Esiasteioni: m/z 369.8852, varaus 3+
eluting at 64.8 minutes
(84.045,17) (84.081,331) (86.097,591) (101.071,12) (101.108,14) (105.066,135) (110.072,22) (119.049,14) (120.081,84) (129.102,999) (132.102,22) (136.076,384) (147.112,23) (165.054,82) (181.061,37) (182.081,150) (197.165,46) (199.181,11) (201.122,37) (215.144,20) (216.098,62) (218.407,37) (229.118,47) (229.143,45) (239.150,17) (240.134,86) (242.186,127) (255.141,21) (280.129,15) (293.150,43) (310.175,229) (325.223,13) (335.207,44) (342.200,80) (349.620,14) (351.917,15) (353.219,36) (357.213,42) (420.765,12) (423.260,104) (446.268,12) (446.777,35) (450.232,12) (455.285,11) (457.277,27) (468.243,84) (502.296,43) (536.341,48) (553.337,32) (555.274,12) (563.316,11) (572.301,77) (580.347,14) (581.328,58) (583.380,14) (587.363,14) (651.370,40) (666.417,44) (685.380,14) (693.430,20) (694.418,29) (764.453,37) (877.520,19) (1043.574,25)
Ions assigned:
y1	182.081
y2	310.175
y3	423.260
y4	536.341
y5	651.370
y6	764.453
y7++	446.777
b2	216.098
b4	457.277
b4++	229.143
b5	572.301
b6	685.380
y2-NH3	293.150
y8-NH3++	502.296
b5-NH3	555.274
LDL internal	342.200
KLD internal	357.213
LDLL internal	455.285
immonium Q-NH3	84.045
immonium K-NH3	84.081
immonium L/I	86.097
immonium Q	101.071
immonium K	101.108
immonium Y	136.076
Possible sequences:
- SQKLDLLKY: 99%
Theoretical neutral mass: 1106.6336 Da
Error: +0.2 ppm
Matched intensity: 50%
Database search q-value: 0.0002
Order taken from the database: S1-Q2

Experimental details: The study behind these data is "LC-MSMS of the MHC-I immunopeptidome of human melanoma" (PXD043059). The sample was obtained from Homo sapiens. The study maps the MHC class I immunopeptidome of human melanoma to identify tumor antigens for immunotherapy. HLA class I-bound peptides were immunopurified and sequenced by LC-MS/MS, and the peptides were identified against sample-specific databases built from RNA-sequencing. The deposited runs come from several melanoma samples (cell lines or tumor tissues), each injected once or twice, with no treatment groups. The sample: extract: MHC class I immunoprecipitated peptides. The peptides were measured without protease digestion. Note that the instrument was orbitrap.